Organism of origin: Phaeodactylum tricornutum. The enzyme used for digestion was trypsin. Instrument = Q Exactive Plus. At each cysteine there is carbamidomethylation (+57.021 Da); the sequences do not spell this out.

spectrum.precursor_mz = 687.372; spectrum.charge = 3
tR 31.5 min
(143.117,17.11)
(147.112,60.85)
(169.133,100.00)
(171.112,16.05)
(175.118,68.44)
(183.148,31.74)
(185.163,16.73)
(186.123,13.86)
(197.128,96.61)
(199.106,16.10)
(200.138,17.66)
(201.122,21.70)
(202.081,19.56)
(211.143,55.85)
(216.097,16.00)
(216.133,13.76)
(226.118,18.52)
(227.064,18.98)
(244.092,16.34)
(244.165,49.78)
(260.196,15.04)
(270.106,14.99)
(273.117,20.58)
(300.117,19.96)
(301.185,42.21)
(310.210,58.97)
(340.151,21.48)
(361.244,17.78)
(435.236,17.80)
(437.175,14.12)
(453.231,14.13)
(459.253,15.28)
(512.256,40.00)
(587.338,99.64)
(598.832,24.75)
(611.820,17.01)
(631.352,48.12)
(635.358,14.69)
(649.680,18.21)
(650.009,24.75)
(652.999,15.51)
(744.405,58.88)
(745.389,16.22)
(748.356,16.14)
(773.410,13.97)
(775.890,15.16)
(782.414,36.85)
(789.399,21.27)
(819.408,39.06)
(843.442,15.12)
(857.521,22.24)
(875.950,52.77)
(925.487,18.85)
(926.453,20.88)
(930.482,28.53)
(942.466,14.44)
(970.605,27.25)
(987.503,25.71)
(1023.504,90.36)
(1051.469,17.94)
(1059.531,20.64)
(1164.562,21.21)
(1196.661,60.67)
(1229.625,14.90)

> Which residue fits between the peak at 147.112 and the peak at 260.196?
The observed gap, 113.084, agrees with the residue mass of leucine or isoleucine (L/I), 113.084.

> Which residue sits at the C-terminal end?
That is lysine (K).

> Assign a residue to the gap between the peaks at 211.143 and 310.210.
Peak-to-peak difference 99.067; matches valine (V), residue mass 99.068.

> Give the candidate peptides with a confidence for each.
IPVISNVDAKPHSDPETIK (high)

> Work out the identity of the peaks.
587.34: y5
1023.50: y9
147.11: y1
310.21: b3
211.14: b2
875.95: y16 2+
512.26: y9 2+
819.41: y15 2+
183.15: a2
789.40: y7
926.45: y8
300.12: int(SDP)
925.49: y17 2+
361.24: y3
611.82: y11 2+
775.89: y14 2+
260.20: y2
437.18: int(PHSD)

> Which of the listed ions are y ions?
y1, y2, y3, y5, y7, y8, y9, y11, y14, y15, y16 and y17.

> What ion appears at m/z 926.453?
m/z 926.453 is due to y8, that is, the last 8 residues (HSDPETIK), charge 1+.